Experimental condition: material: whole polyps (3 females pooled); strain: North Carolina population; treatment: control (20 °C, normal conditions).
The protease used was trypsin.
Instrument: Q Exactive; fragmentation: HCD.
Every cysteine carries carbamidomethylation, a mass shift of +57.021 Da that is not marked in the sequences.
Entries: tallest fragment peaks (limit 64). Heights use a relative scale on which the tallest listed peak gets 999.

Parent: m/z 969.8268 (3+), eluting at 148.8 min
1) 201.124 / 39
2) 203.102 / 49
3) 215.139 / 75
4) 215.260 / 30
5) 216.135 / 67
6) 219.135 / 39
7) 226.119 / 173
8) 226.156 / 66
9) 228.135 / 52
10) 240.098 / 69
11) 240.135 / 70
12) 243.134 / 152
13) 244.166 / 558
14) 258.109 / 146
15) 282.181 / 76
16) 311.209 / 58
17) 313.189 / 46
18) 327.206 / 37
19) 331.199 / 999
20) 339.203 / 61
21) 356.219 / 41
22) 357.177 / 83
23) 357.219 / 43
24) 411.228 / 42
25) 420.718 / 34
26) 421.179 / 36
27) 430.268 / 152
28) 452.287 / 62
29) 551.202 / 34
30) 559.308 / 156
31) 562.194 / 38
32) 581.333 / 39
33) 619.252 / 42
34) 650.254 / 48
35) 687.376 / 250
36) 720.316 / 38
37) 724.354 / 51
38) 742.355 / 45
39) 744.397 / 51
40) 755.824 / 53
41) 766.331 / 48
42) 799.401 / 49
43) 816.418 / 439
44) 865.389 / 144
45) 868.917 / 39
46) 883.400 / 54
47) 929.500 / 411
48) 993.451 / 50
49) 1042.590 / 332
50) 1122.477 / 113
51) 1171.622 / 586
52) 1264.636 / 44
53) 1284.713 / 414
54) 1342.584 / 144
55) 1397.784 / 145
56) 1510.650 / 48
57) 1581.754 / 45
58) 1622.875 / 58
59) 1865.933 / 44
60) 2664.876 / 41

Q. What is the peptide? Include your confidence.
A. SKCDQFVQEYGPALIEILEQEVSPK [99%]

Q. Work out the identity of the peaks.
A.
215.139,IE-CO internal
216.135,b2
226.119,GPA internal
226.156,y2-H2O
228.135,VQ internal
240.098,QE-H2O internal
243.134,IE internal
244.166,y2
258.109,QE internal
282.181,PAL internal
313.189,y3-H2O
331.199,y3
339.203,GPAL internal
356.219,LIE internal
357.177,VQE internal
430.268,y4
559.308,y5
619.252,b5
687.376,y6
720.316,b12^2
755.824,b13^2
766.331,b6
816.418,y7
865.389,b7
868.917,b15^2
929.500,y8
993.451,b8
1042.590,y9
1122.477,b9
1171.622,y10
1284.713,y11
1342.584,b11
1397.784,y12
1510.650,b13
1622.875,y15

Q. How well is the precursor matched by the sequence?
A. theoretical_mz=969.8197; error=+7.4 ppm.

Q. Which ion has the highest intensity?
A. For m/z 331.199, the assignment is y3: the last 3 residues (SPK), charge 1+.